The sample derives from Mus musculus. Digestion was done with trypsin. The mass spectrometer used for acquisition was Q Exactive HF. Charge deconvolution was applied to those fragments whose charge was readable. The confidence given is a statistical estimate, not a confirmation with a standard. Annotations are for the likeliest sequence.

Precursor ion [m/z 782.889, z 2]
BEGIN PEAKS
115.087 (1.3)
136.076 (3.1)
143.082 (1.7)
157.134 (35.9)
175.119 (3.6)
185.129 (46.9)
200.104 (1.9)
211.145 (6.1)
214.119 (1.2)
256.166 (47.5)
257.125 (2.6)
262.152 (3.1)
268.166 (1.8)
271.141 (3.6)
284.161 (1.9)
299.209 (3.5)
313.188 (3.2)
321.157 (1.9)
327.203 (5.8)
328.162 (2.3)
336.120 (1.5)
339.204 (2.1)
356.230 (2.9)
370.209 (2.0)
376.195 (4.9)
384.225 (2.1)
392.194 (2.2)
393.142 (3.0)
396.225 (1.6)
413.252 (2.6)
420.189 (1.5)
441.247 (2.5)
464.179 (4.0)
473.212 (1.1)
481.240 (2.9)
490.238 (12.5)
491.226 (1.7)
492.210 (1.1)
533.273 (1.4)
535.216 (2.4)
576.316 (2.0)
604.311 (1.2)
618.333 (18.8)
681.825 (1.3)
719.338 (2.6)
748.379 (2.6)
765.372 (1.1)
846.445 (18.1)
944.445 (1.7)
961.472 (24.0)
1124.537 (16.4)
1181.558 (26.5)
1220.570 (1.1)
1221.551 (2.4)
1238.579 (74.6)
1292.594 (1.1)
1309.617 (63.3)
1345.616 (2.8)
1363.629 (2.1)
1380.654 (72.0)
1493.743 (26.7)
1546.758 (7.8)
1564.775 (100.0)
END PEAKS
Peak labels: 115.087 int AA-CO | 136.076 immonium Y | 143.082 int AA | 157.134 a2 | 175.119 y1 | 185.129 b2 | 200.104 int AAG | 256.166 b3 | 257.125 int AAGG | 262.152 y2 | 299.209 a4 | 313.188 int LAAG | 327.203 b4 | 336.120 int GYD | 356.230 a5 | 376.195 y3 | 384.225 b5 | 393.142 int GGYD | 413.252 a6 | 441.247 b6 | 473.212 y4-NH3 | 481.240 y8++ | 490.238 y4 | 576.316 a7 | 604.311 b7 | 618.333 y5 | 681.825 y13-H2O++ | 719.338 b8 | 846.445 y7 | 944.445 y8-NH3 | 961.472 y8 | 1124.537 y9 | 1181.558 y10 | 1220.570 y11-H2O | 1221.551 y11-NH3 | 1238.579 y11 | 1292.594 y12-NH3 | 1309.617 y12 | 1363.629 y13-NH3 | 1380.654 y13 | 1493.743 y14 | 1564.775 parent
Call: ALAAGGYDVEKNNSR [0.99]
Calculated mass: 1563.7641 Da
Explained intensity: 92%
Cleavages seen: 13 of 14
Measured neutral mass: 1563.763 Da